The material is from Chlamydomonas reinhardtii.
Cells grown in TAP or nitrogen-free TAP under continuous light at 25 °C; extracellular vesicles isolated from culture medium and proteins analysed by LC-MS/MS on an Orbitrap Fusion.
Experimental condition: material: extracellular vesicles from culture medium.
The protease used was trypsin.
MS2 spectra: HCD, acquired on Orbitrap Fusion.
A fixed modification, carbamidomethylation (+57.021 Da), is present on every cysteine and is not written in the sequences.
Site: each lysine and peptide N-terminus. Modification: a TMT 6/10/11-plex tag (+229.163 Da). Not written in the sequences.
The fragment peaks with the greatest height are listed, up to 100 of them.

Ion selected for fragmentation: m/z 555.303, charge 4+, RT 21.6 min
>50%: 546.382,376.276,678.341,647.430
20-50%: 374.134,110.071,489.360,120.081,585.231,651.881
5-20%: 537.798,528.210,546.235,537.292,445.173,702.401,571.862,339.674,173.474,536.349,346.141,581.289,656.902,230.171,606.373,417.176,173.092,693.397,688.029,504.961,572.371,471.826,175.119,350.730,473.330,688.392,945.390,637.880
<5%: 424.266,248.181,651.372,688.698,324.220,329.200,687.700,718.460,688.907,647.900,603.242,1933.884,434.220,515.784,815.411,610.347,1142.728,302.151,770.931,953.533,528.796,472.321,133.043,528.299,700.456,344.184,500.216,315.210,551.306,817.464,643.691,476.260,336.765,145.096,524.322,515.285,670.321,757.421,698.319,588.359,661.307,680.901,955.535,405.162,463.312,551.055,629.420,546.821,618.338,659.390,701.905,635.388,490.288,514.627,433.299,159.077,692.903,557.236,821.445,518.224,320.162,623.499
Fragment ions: y1 = 175.119, y3 = 434.220, y4 = 581.289, y5 = 678.341, y5++ = 339.674, y6 = 815.411, b4++ = 471.826, b5++ = 536.349, b6 = 1142.728, b6++ = 571.862, b7++ = 651.881, b8++ = 702.401, b9++ = 770.931, y5-NH3 = 661.307, b4-NH3++ = 463.312, b8-H2O++ = 693.397, prec-NH3++++ = 551.055, int PFC = 405.162, H immonium = 110.071, F immonium = 120.081, C(cam) immonium = 133.043, intact tag = 230.171, prec-NH3++++ M+1 = 551.306
Best match: KILEEACTHPFCVR [99%]
Modifications: only the fixed ones; Chemical formula: C92[13C]8H162N24[15N]2O26S2; Monoisotopic mass: 2217.1804 Da; Share of listed intensity explained: 28%; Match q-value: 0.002; From protein: cGMP-dependent protein kinase (CPKG1, Q695H0); Residues: 753-766; Neutral mass: 2217.183 Da; Order not fixed by the main ion series: K1-E4, C12-V13